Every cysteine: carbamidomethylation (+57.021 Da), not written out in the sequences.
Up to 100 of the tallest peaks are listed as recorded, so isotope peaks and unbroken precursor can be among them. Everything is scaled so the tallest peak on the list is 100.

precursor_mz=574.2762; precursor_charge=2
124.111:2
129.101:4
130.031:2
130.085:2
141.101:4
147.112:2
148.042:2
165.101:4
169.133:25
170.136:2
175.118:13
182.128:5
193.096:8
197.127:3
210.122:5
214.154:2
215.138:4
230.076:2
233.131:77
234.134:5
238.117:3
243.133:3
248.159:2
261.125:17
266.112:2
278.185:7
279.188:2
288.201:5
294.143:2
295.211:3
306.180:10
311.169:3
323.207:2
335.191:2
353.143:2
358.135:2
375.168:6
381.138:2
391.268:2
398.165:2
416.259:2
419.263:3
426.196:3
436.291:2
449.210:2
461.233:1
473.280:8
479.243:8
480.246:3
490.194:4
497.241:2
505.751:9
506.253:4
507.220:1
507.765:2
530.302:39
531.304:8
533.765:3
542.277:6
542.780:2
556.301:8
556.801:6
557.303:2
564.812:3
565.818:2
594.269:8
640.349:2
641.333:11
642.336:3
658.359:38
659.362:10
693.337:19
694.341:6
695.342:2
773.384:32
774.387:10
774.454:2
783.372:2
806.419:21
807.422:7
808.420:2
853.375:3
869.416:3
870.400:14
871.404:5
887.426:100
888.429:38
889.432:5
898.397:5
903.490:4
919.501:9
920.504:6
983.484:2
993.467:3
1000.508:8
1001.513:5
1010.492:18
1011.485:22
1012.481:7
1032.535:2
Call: M(+15.99)INDQGGQIR [near certain]
Elemental formula: C45H78N16O17S | Theoretical neutral mass: 1146.5452 Da | Error: -6.4 ppm | Share of listed intensity explained: 60% | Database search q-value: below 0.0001 | Source protein: starch synthase (Fjoh_0824, A5FLQ9) | Position in protein: 32-41 | Precursor neutral mass: 1146.538 Da | Residues the ladder does not order: none
Fragment annotation: y(1) 175.118; b(2)-64 197.127; int. ND 230.076; a(2) 233.131; a(2) 13C 234.134; b(2) 261.125; y(2) 288.201; b(3)-64 311.169; int. NDQ 358.135; b(3) 375.168; y(3) 416.259; b(4)-64 426.196; y(4) 473.280; b(4) 490.194; y(5) 530.302; y(5) 13C 531.304; precursor-64(2+) 542.277; precursor-64(2+) 13C 542.780; y(6)-17 641.333; y(6)-17 13C 642.336; y(6) 658.359; y(6) 13C 659.362; y(7) 773.384; y(7) 13C 774.387; y(8)-18 869.416; y(8)-17 870.400; y(8)-17 13C 871.404; y(8) 887.426; y(8) 13C 888.429; y(8) 13C2 889.432; y(9)-17 983.484; y(9) 1000.508; y(9) 13C 1001.513

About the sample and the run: The sample originates from Flavobacterium johnsoniae UW101. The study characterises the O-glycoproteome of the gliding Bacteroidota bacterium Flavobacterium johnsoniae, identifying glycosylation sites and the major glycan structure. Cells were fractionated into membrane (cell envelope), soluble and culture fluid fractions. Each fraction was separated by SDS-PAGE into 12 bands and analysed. Experimental condition: strain: UW101; material: soluble fraction; extract: SDS-PAGE gel bands, trypsin digest. The enzyme used for digestion was trypsin. Spectrometer: Orbitrap Fusion Lumos.